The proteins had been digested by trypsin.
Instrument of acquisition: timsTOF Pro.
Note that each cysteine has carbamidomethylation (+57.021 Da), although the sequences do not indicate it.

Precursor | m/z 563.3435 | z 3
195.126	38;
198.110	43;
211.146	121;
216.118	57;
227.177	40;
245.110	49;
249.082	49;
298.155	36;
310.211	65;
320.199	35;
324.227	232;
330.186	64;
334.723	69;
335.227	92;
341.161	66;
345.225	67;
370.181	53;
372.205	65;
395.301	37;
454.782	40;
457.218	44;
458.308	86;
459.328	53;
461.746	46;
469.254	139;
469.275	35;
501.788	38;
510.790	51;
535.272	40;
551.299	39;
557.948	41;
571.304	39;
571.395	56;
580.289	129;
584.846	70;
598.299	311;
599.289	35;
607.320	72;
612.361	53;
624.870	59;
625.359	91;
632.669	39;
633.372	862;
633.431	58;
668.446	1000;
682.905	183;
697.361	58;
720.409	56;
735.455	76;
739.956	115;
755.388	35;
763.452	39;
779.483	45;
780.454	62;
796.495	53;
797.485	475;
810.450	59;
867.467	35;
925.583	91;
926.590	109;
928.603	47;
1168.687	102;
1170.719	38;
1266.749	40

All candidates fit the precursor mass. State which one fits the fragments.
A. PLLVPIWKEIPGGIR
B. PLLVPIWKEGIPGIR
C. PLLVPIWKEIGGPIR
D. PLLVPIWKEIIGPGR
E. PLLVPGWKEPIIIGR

PLLVPGWKEPIIIGR, candidate E.

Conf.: 99%
Fragment assignments: {"y6+": 668.45, "y11++": 633.37, "y7+": 797.49, "internal PGWKE": 598.30, "b3+": 324.23, "y12++": 682.91, "internal PGWK": 469.25, "b2+": 211.15, "y10+": 1168.69, "y8+": 925.58, "y4+": 458.31, "a7+": 735.46, "y10++": 584.85, "y6++": 334.72, "y3+": 345.23, "internal PGW": 341.16, "internal LVP": 310.21, "internal GWK": 372.21, "y7-NH3+": 780.45, "y5+": 571.40, "b9++": 510.79, "y7-H2O+": 779.48, "internal LL": 227.18, "y8-NH3++": 454.78, "b7+": 763.45, "b9-H2O++": 501.79}